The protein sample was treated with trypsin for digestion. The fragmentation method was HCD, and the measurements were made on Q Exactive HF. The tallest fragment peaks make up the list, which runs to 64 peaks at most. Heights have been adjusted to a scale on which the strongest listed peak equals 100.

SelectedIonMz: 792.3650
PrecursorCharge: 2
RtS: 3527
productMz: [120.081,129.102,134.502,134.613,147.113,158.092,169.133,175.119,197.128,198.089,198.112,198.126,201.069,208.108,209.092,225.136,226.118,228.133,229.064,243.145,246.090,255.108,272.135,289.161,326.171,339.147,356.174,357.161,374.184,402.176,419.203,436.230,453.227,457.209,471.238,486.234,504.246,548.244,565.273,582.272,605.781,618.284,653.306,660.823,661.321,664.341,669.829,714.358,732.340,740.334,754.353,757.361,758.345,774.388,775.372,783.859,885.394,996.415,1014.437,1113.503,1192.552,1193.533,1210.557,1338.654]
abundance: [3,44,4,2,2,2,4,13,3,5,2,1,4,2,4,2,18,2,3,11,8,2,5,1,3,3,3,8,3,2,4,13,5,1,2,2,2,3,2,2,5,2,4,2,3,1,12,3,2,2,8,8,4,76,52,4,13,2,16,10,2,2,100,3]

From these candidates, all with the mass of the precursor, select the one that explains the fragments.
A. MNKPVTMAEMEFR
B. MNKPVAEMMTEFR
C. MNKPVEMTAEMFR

C, sequence MNKPVEMTAEMFR.

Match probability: 90%
Peak annotations:
* 120.08 = Imm-F
* 158.09 = y1-NH3+
* 169.13 = internal-PV-CO
* 175.12 = y1+
* 197.13 = internal-PV
* 229.06 = b2-NH3+
* 243.15 = internal-NK
* 246.09 = b2+
* 326.17 = internal-PVE
* 356.17 = b3-H2O+
* 357.16 = b3-NH3+
* 374.18 = b3+
* 453.23 = y3+
* 457.21 = internal-PVEM
* 471.24 = b4+
* 582.27 = y4+
* 605.78 = y10++
* 653.31 = y5+
* 660.82 = y11-H2O++
* 661.32 = y11-NH3++
* 669.83 = y11++
* 754.35 = y6+
* 783.86 = parent-NH3++
* 885.39 = y7+
* 1014.44 = y8+
* 1113.50 = y9+
* 1192.55 = y10-H2O+
* 1193.53 = y10-NH3+
* 1210.56 = y10+
* 1338.65 = y11+